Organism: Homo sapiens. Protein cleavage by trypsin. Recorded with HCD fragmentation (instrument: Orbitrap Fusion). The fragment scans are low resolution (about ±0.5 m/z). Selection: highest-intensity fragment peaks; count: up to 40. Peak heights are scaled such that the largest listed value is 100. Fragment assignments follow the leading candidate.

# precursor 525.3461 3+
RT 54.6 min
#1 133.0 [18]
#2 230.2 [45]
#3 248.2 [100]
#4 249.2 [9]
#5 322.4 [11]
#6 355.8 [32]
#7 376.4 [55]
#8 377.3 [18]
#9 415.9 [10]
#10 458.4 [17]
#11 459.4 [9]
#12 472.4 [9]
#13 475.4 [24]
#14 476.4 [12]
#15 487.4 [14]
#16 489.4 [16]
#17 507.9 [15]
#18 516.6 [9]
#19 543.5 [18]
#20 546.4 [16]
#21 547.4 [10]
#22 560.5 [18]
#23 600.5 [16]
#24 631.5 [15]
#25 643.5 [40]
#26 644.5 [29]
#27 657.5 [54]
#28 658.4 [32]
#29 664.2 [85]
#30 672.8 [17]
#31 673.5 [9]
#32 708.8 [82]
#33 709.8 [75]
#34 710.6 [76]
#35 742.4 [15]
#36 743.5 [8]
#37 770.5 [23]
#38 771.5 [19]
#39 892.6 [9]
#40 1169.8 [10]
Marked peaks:
376.4  y1+ +K[+229.1629]
489.4  y2+ +L
560.5  y3+ +A
657.5  b4+
507.9  b5++ +K[+229.1629]
472.4  y2-NH3+
543.5  b6++ or y3-NH3+
377.3  y1+ isotope
Likeliest peptide: [+229.1629]-DALQK[+229.1629]ALK[+229.1629] (very likely)
Modified residues: a TMT 6/10/11-plex tag on the N-terminus, a TMT 6/10/11-plex tag on K5 and a TMT 6/10/11-plex tag on K8
Mass error: -0.4 ppm
Explained intensity: 18%
From protein: Delta-1-pyrroline-5-carboxylate dehydrogenase, mitochondrial (ALDH4A1, P30038)
Protein positions: 48-55
Species: Homo sapiens
Residues the ladder does not order: D1-Q4